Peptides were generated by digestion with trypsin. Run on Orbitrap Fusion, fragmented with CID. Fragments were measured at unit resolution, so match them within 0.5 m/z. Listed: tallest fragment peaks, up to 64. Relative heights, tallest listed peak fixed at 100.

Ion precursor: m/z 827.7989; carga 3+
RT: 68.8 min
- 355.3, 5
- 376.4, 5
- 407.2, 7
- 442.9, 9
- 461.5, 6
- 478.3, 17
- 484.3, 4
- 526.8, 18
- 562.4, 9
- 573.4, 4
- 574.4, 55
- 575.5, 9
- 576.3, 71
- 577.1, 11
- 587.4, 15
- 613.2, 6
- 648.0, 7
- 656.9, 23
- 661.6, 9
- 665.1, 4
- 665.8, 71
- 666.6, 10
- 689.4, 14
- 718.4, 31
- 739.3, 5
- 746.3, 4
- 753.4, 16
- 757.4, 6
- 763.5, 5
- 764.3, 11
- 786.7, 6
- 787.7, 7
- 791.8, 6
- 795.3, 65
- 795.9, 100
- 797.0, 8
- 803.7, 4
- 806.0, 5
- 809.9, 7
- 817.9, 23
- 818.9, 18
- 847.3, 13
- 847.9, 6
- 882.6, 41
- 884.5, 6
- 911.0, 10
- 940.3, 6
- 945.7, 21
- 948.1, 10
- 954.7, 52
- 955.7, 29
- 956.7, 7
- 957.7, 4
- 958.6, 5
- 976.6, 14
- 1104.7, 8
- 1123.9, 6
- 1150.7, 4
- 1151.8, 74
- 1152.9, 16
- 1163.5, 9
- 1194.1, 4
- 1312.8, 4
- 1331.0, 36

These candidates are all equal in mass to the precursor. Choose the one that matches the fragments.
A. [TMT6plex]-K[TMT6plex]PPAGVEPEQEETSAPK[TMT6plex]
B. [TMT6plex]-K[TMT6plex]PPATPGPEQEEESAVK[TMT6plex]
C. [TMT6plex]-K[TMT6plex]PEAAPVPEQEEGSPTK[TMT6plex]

C, that is, [TMT6plex]-K[TMT6plex]PEAAPVPEQEEGSPTK[TMT6plex]. Count of matched b and y ions: 5 for A, 5 for B and 26 for C.

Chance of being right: 99%
Peak assignments:
376.4 y1
442.9 b4 2+
478.3 b5 2+
526.8 b6 2+
574.4 y3
575.5 y3 iso1
576.3 b7 2+
587.4 b1
656.9 y10-H2O 2+
661.6 y4
665.8 y10 2+
689.4 b9 2+
718.4 y5
753.4 b10 2+
764.3 y12 2+
817.9 b11 2+
847.3 y6
882.6 b12 2+
884.5 b4
911.0 b13 2+
945.7 b14-H2O 2+
948.1 y16 2+
954.7 b14 2+
958.6 y7-H2O
976.6 y7
1104.7 y8
1151.8 b7
1152.9 b7 iso1
1331.0 y10